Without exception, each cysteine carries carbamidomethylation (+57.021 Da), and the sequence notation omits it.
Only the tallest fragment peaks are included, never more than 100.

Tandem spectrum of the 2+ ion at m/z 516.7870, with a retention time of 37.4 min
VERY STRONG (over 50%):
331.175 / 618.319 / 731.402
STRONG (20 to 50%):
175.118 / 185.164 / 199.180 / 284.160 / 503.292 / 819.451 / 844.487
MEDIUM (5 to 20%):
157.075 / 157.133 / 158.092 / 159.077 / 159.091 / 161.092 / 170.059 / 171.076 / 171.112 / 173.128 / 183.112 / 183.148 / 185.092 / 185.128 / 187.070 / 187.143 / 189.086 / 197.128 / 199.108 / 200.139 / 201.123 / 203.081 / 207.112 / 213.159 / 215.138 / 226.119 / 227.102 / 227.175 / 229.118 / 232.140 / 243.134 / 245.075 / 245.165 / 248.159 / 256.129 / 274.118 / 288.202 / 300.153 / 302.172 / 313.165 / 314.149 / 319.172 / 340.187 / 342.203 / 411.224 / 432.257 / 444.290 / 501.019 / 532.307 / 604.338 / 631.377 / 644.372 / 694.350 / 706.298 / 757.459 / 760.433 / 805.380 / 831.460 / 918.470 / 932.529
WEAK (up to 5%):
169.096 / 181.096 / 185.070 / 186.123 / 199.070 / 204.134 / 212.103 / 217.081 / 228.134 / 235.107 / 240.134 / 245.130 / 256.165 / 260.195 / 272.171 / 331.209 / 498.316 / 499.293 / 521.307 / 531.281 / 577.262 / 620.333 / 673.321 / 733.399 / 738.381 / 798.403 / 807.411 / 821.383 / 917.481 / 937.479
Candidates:
  STLLDALSGR (99%)
Modifications: none | Theoretical neutral mass: 1031.5611 Da | Intensity explained: 40% | Bond coverage: 8 of 9 | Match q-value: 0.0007
Fragment assignments: {"175.118": "y1 +R", "232.140": "y2 +G", "319.172": "y3 +S", "432.257": "y4 +L", "503.292": "y5 +A", "618.319": "y6 +D", "731.402": "y7 +L", "844.487": "y8 +L", "189.086": "b2 +ST", "302.172": "b3 +L", "158.092": "y1-NH3", "171.076": "b2-H2O", "284.160": "b3-H2O", "161.092": "a2", "300.153": "internal-LDA", "342.203": "internal-LLD"}

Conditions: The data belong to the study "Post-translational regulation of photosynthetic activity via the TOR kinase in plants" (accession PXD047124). The sample analysed here came from Nicotiana benthamiana. Experimental condition: material: leaf; treatment: biotin labelling; time: 2 h; extract: streptavidin enrichment of biotinylated proteins. Proteins were subjected to digestion with trypsin. Fragmentation: HCD; instrument: Q Exactive.